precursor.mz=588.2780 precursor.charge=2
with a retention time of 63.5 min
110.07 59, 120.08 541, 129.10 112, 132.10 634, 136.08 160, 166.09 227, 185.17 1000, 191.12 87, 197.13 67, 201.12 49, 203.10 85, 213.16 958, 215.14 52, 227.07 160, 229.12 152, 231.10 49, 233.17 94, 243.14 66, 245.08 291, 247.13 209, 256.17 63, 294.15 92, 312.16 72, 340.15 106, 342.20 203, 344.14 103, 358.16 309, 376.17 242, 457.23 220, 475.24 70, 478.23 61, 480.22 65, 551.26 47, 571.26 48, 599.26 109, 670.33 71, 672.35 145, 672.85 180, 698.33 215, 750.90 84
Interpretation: FADQHVPGSAF 55%; alternatively another sequence or form 45%
Fragment ions:
mz,ion
110.07,imm(H)
120.08,imm(F)
166.09,y1+
191.12,a2+
478.23,y5+
571.26,a5+
599.26,b5+
670.33,a6+
698.33,b6+

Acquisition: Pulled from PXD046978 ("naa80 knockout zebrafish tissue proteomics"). Species: Danio rerio. Zebrafish carrying CRISPR knockout alleles of naa80, the actin N-terminal acetyltransferase, were used to test whether Naa80 acetylates actins in vivo. Skeletal muscle, heart and gut from wild-type, heterozygous and homozygous (two allele) adult fish were analysed by shotgun proteomics to read actin N-terminal acetylation status. Recorded for this sample: material: gut; genotype: wild type. Proteins were proteolysed with trypsin. Note that the data were acquired on Orbitrap Exploris 480 with HCD fragmentation.